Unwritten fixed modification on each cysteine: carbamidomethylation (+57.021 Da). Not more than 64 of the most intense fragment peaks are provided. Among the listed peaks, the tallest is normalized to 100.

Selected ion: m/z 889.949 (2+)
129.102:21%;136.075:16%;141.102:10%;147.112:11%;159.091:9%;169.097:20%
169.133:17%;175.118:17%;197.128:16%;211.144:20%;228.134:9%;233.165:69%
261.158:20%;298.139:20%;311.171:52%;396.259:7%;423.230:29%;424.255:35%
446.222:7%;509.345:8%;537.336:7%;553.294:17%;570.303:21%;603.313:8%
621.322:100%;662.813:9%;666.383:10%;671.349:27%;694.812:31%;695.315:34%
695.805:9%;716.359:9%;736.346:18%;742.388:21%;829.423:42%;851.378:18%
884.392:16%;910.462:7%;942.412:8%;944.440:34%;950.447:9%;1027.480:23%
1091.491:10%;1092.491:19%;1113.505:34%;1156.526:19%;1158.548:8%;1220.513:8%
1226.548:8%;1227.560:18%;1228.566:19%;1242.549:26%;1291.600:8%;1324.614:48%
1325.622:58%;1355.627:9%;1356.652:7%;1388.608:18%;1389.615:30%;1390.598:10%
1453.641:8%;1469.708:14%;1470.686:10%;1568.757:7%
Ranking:
1) IPVNIEYVDDPTFEK, 99%
Modified residues: none; Molecular formula: C82H123N17O27; Share of listed intensity explained: 38%; Backbone bonds with an ion: 10 of 14; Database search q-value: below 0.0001; Protein: IPT/TIG domain-containing protein (MEDL_17794, A0A8S3R8J3); Location: 672-686; Precursor neutral mass: 1777.883 Da; Order not fixed by the main ion series: I1-P2, V3-N4, P11-T12, F13-E14
Assigned peaks: 621.32 is y5, 311.17 is int(PVN), 424.26 is b4, 1113.51 is y9, 423.23 is y3, 1242.55 is y10, 129.10 is y1-18, 211.14 is b2, 736.35 is y6, 851.38 is y7, 553.29 is int(PVNIE), 136.08 is imm(Y), 147.11 is y1, 666.38 is b6, 950.45 is y8, 716.36 is int(PVNIEY), 1355.63 is y11, 603.31 is y5-18, 1158.55 is b10, 509.35 is a5, 1568.76 is y13, 1356.65 is b12, 537.34 is b5, 396.26 is a4

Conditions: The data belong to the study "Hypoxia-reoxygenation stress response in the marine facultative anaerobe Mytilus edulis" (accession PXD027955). organism=Mytilus edulis. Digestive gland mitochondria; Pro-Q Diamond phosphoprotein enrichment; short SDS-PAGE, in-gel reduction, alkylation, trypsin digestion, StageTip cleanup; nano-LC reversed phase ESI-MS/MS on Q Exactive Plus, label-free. Conditions of this sample: material: digestive gland mitochondria; extract: phosphoprotein enrichment; treatment: normoxic control. Protein cleavage by trypsin.